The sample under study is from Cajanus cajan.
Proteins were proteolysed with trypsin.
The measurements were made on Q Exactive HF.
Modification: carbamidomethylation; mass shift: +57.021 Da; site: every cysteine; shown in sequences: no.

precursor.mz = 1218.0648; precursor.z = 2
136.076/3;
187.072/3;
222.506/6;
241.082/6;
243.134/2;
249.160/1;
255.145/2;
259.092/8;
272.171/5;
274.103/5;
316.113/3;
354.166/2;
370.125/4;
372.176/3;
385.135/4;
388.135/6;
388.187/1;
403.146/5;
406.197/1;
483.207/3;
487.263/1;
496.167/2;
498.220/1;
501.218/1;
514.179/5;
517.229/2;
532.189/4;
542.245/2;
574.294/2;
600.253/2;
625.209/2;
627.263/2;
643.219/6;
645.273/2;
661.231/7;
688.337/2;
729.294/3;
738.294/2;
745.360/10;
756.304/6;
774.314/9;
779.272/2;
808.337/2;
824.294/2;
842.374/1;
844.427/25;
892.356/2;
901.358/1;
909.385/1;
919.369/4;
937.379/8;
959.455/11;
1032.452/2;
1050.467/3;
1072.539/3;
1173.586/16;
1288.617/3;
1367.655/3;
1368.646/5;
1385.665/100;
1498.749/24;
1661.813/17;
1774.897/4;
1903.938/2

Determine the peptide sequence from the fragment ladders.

From precursor m/z 1218.0648 and charge 2+, the neutral mass comes to 2434.115 Da.

For the y series, read from the C-terminus and start from water plus a proton (19.018):
y2 272.171: +253.153 = a gap, perhaps P + R
y4 487.263: +215.092 = a gap, perhaps N + T, or Q + S
y5 574.294: +87.031 = S
y6 688.337: +114.043 = N
y7 745.360: +57.023 = G
y8 844.427: +99.067 = V
y9 959.455: +115.028 = D
y10 1072.539: +113.084 = L/I
y11 1173.586: +101.047 = T
y12 1288.617: +115.031 = D
y13 1385.665: +97.048 = P
y14 1498.749: +113.084 = L/I
y15 1661.813: +163.064 = Y
y16 1774.897: +113.084 = L/I
y17 1903.938: +129.041 = E
The whole peptide (MH+) lies 531.18 above the last y ion, matching a gap, not read here

The b series is read from the N-terminus and starts from a proton (1.007):
b ion 274.103: +273.096 = a gap, perhaps C(+57.02) + L/I, or S + W
b ion 403.146: +129.043 = E
b ion 532.189: +129.043 = E
b ion 661.231: +129.042 = E
b ion 774.314: +113.083 = L/I
b ion 937.379: +163.065 = Y
b ion 1050.467: +113.088 = L/I

These singly charged ions give only part of the sequence: <273.096>EEELYLPDTLDVGNS<215.092><253.153>. Each L may be isoleucine.

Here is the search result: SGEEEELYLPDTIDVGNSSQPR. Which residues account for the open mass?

273.096 = SGE (calculated 273.096)
215.092 = SQ (calculated 215.091)
253.153 = PR (calculated 253.154)
The peptide's calculated mass is 2434.114 Da.

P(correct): 99%
Peak labels: Imm-Y 136.076; internal GE 187.072; internal EE-H2O 241.082; internal EL 243.134; y2-NH3 255.145; internal EE 259.092; y2 272.171; b3 274.103; internal GEE 316.113; internal EEL-H2O 354.166; internal EEE-H2O 370.125; internal EEL 372.176; b4-H2O 385.135; internal EEE 388.135; internal ELY-H2O 388.187; b4 403.146; internal ELY 406.197; y4 487.263; internal EEEL 501.218; b5-H2O 514.179; b5 532.189; internal PDTID 542.245; y5 574.294; b6-H2O 643.219; b6 661.231; y6 688.337; y7 745.360; b7-H2O 756.304; b7 774.314; y8 844.427; a8 909.385; b8-H2O 919.369; b8 937.379; y9 959.455; b9-H2O 1032.452; b9 1050.467; y10 1072.539; y11 1173.586; y12 1288.617; y13-H2O 1367.655; y13-NH3 1368.646; y13 1385.665; y14 1498.749; y15 1661.813; y16 1774.897; y17 1903.938